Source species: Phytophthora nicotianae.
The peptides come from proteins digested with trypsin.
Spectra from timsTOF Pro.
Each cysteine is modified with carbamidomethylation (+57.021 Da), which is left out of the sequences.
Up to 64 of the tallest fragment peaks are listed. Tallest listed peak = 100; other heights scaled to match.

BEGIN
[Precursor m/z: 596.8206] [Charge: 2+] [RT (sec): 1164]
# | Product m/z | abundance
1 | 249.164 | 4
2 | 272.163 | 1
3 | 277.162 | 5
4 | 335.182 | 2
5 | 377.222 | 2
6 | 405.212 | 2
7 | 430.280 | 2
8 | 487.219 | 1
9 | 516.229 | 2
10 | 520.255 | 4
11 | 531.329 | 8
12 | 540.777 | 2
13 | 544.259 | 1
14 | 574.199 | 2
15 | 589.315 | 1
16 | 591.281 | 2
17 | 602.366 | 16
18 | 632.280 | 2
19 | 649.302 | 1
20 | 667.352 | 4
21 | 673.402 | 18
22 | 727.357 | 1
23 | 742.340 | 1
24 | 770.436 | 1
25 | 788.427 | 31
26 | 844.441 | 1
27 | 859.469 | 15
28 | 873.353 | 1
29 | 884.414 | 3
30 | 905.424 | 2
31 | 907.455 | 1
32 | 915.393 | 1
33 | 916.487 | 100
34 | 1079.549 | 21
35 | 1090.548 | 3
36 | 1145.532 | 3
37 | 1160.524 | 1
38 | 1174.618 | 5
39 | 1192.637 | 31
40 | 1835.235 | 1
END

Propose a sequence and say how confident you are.
LYGADAATVGVR
Chance of being right: 0.99

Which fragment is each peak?
a2 249.164 | int ATV 272.163 | a4 377.222 | b4 405.212 | y4 430.280 | y5 531.329 | b6 591.281 | y6 602.366 | y7 673.402 | y8 788.427 | y9 859.469 | y10 916.487 | y11 1079.549 | precursor 1192.637